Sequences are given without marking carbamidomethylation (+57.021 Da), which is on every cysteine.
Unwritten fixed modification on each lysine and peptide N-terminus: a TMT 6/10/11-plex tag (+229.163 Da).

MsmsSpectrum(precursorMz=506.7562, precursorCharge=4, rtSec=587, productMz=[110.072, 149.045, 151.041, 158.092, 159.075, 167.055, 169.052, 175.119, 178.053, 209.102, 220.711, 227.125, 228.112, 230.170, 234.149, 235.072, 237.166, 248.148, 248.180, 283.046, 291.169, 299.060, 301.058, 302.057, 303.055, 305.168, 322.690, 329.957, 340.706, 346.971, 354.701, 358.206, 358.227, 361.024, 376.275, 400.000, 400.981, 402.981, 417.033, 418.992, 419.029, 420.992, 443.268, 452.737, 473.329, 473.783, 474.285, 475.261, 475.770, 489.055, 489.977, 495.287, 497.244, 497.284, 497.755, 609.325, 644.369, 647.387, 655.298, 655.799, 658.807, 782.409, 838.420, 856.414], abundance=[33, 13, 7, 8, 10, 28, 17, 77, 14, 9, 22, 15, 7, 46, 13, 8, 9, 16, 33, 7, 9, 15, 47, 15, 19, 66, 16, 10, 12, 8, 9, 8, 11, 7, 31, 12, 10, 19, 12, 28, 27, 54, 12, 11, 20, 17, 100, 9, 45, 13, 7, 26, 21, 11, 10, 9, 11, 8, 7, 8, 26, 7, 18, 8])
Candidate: QHNVGEDNADAHMK
Match probability: 0.99
Elemental formula: C78[13C]8H136N24[15N]2O28S
Mass error: +0.5 ppm
Matched intensity: 26%
Bond coverage: 7 of 13
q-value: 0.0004
Measured neutral mass: 2022.996 Da
Peptide ends: one end was not made by the enzyme
Order taken from the database: G5-D10, H12-M13
Peak annotations: 110.072 immonium H; 230.170 tag ion; 248.148 b2++; 305.168 b3++; 322.690 y3++; 354.701 b4++; 358.206 y4++; 358.227 b1; 376.275 y1; 495.287 b2; 609.325 b3; 644.369 y3; 655.298 b10++; 655.799 b10++ iso1; 658.807 y10++

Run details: Sample: Oceanidesulfovibrio marinus. The proteins had been digested by trypsin. Fragmentation: HCD; instrument: Q Exactive Plus.